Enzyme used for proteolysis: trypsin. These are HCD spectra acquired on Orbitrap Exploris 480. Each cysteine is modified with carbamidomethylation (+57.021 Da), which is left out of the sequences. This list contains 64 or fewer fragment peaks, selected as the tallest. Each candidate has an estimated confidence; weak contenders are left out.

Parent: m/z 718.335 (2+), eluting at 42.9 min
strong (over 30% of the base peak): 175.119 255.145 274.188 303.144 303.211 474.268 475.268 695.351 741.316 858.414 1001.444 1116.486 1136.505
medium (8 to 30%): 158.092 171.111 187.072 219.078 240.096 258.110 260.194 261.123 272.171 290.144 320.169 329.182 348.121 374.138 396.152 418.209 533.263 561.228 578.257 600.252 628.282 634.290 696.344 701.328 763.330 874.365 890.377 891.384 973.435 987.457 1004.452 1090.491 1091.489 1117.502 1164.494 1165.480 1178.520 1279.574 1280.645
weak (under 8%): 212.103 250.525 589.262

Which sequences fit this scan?
* YREEYPYYPR (confidence 99%)

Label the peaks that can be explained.
158.092 (y1-NH3) | 175.119 (y1) | 255.145 (y2-NH3) | 261.123 (int YP) | 272.171 (y2) | 303.144 (b2-NH3) | 320.169 (b2) | 418.209 (y3-NH3) | 561.228 (b4-NH3) | 578.257 (b4) | 695.351 (y5) | 741.316 (b5) | 858.414 (y6) | 973.435 (a7) | 987.457 (y7) | 1001.444 (b7) | 1136.505 (a8) | 1164.494 (b8)